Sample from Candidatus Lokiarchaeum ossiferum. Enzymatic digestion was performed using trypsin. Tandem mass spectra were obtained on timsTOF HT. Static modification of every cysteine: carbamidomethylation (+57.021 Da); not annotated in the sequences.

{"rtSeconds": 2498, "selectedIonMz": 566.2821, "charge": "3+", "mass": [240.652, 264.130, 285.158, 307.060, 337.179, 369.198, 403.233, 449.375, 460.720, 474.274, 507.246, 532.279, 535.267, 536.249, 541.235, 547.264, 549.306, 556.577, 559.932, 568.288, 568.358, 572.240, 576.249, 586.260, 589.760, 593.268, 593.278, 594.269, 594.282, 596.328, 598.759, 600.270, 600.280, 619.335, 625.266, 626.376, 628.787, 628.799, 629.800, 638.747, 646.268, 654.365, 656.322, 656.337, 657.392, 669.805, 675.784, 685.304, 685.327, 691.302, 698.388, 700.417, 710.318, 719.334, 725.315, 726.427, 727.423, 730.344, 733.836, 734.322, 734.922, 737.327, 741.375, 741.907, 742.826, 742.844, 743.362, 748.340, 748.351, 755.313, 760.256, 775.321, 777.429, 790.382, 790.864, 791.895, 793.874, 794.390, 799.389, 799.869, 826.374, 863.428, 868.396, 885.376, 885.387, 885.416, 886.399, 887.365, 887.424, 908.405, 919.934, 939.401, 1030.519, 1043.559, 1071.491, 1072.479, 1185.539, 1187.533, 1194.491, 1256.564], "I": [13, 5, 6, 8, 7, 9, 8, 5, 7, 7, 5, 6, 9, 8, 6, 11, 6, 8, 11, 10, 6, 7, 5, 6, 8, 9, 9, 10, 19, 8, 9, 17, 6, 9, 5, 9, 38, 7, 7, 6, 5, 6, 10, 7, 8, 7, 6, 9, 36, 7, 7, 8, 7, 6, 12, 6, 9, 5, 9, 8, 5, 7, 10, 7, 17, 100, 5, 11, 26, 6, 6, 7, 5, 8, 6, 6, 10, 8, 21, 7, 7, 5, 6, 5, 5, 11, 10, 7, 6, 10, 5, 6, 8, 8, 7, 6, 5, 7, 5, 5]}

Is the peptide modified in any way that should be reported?
None to report.

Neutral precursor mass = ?
1695.824 Da, where the mass equals 3 times (m/z − 1.00728).

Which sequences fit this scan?
  VLDLANWHSEEEVR - 0.99

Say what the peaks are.
y3 (403.233) | y4 (532.279) | y8++ (536.249) | y9++ (593.268) | y10++ (628.787) | y11++ (685.327) | y6-H2O (730.344) | y12-H2O++ (733.836) | y12-NH3++ (734.322) | y12++ (742.844) | y6 (748.351) | y13-H2O++ (790.382) | y13-NH3++ (790.864) | y13++ (799.389) | y7-NH3 (868.396) | y7 (885.416) | y8 (1071.491) | y9 (1185.539) | y10 (1256.564)

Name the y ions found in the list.
y3, y4, y6, y7, y8, y9, y10, y11, y12 and y13.